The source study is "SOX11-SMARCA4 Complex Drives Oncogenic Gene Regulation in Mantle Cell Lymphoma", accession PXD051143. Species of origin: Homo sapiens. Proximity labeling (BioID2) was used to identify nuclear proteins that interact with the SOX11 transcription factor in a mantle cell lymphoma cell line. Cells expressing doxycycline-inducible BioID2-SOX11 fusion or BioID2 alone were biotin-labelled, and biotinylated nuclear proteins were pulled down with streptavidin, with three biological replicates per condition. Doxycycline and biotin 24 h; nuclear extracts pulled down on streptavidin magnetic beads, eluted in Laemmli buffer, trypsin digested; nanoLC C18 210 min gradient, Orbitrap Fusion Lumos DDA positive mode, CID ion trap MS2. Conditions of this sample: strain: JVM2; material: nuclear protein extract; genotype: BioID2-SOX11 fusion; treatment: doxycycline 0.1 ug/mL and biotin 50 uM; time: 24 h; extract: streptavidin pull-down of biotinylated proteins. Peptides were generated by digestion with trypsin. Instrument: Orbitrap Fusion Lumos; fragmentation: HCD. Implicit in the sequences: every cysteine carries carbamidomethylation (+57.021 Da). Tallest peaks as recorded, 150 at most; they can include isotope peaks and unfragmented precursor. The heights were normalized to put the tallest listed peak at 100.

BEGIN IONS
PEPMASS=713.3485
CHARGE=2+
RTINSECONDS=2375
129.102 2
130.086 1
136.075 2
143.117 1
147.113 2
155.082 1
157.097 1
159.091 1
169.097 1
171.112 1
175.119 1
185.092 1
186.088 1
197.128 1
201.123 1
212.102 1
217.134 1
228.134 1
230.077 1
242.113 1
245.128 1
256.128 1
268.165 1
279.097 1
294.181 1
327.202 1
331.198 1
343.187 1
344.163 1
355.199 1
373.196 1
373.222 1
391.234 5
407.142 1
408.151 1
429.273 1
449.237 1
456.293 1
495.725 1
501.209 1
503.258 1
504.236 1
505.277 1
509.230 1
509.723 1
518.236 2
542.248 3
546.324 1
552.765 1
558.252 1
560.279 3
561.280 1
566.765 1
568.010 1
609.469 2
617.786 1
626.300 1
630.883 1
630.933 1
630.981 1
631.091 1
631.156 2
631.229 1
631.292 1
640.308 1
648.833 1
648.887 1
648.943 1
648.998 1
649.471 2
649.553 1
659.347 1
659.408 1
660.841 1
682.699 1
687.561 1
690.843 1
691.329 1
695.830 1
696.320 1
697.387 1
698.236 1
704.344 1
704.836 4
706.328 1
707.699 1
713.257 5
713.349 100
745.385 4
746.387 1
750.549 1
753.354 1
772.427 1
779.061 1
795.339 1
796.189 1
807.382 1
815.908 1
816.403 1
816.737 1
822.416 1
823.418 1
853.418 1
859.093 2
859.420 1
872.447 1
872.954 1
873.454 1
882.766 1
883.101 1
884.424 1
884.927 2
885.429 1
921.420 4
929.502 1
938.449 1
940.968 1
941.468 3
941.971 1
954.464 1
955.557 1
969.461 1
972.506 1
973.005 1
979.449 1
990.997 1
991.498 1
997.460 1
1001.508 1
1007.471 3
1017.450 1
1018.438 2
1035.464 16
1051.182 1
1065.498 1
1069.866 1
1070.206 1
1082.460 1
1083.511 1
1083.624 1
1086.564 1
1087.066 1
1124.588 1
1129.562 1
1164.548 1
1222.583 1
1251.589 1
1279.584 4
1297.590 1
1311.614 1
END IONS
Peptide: WREFSTNNPFK (0.99)
Calculated monoisotopic mass: 1424.6837 Da
Precursor error: -0.9 ppm
Explained intensity: 60%
Bond coverage: 8 of 10
Taxon: Homo sapiens
Residues whose order the peaks leave open: W1-R2, F4-S5
Ion assignments: y1 = 147.113 | y2 = 294.181 | y3 = 391.234 | y4 = 505.277 | y8 = 954.464 | y9 = 1083.511 | b2 = 343.187 | b5 = 706.328 | b6 = 807.382 | b7 = 921.420 | b8 = 1035.464 | b8^2+ = 518.236 | b9^2+ = 566.765 | b10 = 1279.584 | y1-18 = 129.102 | y1-17 = 130.086 | y3-18 = 373.222 | y9-18 = 1065.498 | y10-17 = 1222.583 | b8-18 = 1017.450 | b8-17 = 1018.438 | b8-18^2+ = 509.230 | b8-17^2+ = 509.723 | b9-17^2+ = 558.252 | b10-18^2+ = 631.292 | a8 = 1007.471 | a10 = 1251.589 | precursor-18^2+ = 704.344 | precursor-17^2+ = 704.836 | precursor^2+ = 713.349 | W immonium = 159.091